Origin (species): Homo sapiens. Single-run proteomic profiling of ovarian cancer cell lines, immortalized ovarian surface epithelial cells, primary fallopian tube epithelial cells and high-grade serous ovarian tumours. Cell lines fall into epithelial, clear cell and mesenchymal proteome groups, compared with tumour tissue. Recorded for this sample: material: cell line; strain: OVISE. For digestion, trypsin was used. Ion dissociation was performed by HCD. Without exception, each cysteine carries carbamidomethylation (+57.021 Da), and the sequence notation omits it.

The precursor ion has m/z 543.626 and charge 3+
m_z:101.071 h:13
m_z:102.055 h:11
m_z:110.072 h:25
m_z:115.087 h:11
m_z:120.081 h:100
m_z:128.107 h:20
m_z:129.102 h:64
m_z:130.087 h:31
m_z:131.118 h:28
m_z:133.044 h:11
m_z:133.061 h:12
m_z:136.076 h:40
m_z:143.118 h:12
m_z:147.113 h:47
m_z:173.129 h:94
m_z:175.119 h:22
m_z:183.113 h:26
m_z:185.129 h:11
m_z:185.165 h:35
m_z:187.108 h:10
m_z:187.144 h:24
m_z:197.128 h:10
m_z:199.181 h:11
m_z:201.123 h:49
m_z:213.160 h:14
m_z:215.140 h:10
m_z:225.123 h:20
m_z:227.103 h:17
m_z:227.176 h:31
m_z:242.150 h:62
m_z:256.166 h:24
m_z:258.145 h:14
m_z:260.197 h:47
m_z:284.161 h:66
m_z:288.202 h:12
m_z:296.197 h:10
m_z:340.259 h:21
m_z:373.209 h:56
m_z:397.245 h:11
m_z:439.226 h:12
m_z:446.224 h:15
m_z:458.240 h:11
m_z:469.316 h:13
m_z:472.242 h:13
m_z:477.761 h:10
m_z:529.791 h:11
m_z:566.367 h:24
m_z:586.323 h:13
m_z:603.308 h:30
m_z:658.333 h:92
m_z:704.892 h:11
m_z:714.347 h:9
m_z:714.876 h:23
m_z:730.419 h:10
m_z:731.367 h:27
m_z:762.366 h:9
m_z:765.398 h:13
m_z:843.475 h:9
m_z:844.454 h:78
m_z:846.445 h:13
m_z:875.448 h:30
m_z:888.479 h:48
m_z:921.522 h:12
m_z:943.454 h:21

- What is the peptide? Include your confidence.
  VTLPCHHQLGLPEK (prob. 99%)

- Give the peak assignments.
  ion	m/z
immonium Q	101.07
immonium E	102.06
immonium H	110.07
y(1)-H2O	129.10
y(1)-NH3	130.09
immonium C(cam)	133.04
y(1)	147.11
a(2)	173.13
b(2)-H2O	183.11
y(3) 2+	187.11
b(2)	201.12
y(2)-H2O	258.15
b(3)-H2O	296.20
y(3)	373.21
y(11) 3+	439.23
y(9) 2+	529.79
y(11) 2+	658.33
y(12) 2+	714.88
y(13) 2+	765.40
y(8)	921.52